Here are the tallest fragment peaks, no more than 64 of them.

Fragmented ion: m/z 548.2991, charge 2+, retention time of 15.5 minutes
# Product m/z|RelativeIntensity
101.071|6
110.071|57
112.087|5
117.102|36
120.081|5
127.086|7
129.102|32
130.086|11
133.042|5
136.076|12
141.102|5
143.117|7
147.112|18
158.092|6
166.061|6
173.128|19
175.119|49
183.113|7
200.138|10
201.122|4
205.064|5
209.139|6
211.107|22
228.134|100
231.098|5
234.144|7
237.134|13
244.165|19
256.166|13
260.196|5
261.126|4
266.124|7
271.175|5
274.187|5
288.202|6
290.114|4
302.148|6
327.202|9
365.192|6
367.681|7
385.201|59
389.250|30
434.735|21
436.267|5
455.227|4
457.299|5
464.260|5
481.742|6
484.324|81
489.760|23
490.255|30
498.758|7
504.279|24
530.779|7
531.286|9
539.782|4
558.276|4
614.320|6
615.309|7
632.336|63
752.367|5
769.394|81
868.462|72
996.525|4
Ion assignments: y1 +R = 175.119 | y2 +L = 288.202 | y3 +T = 389.250 | y4 +D = 504.279 | y5 +Q = 632.336 | y6 +H = 769.394 | y6^2 = 385.201 | y7 +V = 868.462 | y7^2 = 434.735 | y8 +Q = 996.525 | b2 +VQ = 228.134 | b3 +V = 327.202 | b4 +H = 464.260 | y1-NH3 = 158.092 | y2-NH3 = 271.175 | y5-H2O = 614.320 | y5-NH3 = 615.309 | y6-NH3 = 752.367 | y8-H2O^2 = 489.760 | y8-NH3^2 = 490.255 | b2-NH3 = 211.107 | a2 = 200.138 | a4 = 436.267 | precursor-NH3^2 = 539.782 | internal-VH-CO = 209.139 | internal-VH = 237.134 | internal-HQ = 266.124 | internal-QVH = 365.192 | Q immonium = 101.071 | H immonium = 110.071 | R-NH3 immonium = 112.087
Match: VQVHQDTLR
Certainty: firm, 99%
Elemental formula: C46H78N16O15; Monoisotopic mass: 1094.5833 Da; Precursor mass error: +0.4 ppm; Explained intensity: 66%; Precursor neutral mass: 1094.584 Da

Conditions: The sample analysed here came from Homo sapiens. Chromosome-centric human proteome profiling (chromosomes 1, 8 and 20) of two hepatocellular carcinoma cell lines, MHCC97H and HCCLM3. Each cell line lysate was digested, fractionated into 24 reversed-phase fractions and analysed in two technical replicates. Experimental condition: run type: fraction series; strain: MHCC97H; material: cells; health: hepatocellular carcinoma; method: Q Exactive, data-dependent LC-MS/MS. The spectra were recorded with HCD fragmentation.